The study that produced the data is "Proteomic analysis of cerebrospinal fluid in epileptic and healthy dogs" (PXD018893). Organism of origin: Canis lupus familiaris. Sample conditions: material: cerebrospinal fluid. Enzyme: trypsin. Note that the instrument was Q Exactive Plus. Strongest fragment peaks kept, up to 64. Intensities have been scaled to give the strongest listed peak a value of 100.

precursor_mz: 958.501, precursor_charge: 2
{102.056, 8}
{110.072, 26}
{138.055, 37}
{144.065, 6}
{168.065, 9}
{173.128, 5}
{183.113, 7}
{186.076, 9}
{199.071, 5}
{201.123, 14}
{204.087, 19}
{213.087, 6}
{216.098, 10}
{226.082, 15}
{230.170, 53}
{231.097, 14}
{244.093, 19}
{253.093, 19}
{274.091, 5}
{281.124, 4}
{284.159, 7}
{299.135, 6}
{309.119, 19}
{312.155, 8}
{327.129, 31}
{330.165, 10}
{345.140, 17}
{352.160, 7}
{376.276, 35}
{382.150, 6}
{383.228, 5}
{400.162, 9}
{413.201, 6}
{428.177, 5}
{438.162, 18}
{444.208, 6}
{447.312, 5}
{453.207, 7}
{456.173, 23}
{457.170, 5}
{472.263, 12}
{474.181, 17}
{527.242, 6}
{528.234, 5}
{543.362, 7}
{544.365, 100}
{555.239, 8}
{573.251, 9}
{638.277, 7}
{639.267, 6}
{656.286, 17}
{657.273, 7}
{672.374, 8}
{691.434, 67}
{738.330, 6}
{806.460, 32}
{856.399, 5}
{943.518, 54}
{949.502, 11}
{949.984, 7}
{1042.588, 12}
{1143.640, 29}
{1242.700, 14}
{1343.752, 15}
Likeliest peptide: ENTEVTVTVHDFPAK[+229.1629] (prob. 0.99)
Theoretical neutral mass: 1914.9890 Da; Explained intensity: 78%; Bond coverage: 13 of 14; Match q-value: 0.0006; Source protein: Complement C3 (C3, A0A8C0NYP3); Neutral mass: 1914.987 Da; Residues whose order the peaks leave open: E1-N2
Fragment matches:
a1	102.056
imm H	110.072
int. VT-CO	173.128
int. VT-H2O	183.113
int. VT	201.123
int. TE-H2O	213.087
a2	216.098
b2-H2O	226.082
intact tag	230.170
int. TE	231.097
b2	244.093
int. HD	253.093
int. TEV-H2O	312.155
b3-H2O	327.129
int. TEV	330.165
b3	345.140
int. VHD	352.160
y1	376.276
int. HDF	400.162
int. NTEV	444.208
y2	447.312
int. TVHD	453.207
b4-H2O	456.173
b4	474.181
y3	544.365
b5-H2O	555.239
b5	573.251
b6-H2O	656.286
b6-NH3	657.273
y10²⁺	672.374
y4	691.434
y5	806.460
b8-H2O	856.399
y6	943.518
p-H2O²⁺	949.502
p-NH3²⁺	949.984
y7	1042.588
y8	1143.640
y9	1242.700
y10	1343.752